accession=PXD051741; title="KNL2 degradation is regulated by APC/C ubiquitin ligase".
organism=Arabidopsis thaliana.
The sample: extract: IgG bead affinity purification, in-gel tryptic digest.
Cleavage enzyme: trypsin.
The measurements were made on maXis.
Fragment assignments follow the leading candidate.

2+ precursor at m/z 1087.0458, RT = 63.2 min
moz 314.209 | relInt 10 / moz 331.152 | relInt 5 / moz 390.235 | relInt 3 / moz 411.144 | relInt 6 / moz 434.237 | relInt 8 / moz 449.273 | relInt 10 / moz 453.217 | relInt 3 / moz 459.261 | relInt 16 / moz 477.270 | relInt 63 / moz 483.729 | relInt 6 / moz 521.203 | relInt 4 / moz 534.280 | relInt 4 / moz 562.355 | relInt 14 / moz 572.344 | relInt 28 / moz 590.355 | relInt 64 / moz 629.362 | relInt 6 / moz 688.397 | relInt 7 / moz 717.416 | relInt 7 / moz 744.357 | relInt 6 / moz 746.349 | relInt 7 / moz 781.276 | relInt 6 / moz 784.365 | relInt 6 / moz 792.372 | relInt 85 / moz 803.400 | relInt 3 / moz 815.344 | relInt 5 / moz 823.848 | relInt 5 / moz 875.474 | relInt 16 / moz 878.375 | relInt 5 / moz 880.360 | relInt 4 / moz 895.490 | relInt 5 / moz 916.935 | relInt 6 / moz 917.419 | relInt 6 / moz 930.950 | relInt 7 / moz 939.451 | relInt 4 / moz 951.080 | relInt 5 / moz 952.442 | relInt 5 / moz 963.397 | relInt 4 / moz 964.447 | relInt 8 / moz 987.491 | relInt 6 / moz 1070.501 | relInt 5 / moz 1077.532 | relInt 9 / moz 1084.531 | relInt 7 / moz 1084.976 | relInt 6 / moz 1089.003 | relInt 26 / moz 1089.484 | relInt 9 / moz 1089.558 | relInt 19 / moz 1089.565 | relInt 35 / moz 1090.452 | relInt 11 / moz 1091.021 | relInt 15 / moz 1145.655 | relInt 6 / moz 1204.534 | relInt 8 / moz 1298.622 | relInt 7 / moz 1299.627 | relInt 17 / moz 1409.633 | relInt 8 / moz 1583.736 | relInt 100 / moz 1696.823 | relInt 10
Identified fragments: 459.261 (y4) | 917.419 (y8) | 1298.622 (y12) | 1583.736 (y15 +PGM) | 792.372 (y15 2+) | 1696.823 (y16 +I) | 314.209 (b3 +SIL) | 477.270 (b4 +Y) | 590.355 (b5 +I) | 875.474 (b8 +PGM) | 572.344 (b5-H2O) | 449.273 (a4) | 390.235 (internal-ILY)
Putative IDs: {"SILYIPGMGPLNN(+0.98)EDVTNPK": "favoured, 70%", "SILYIPGMGPLNNEDVTN(+0.98)PK": "outside chance, 10%"}
Measured neutral mass: 2172.077 Da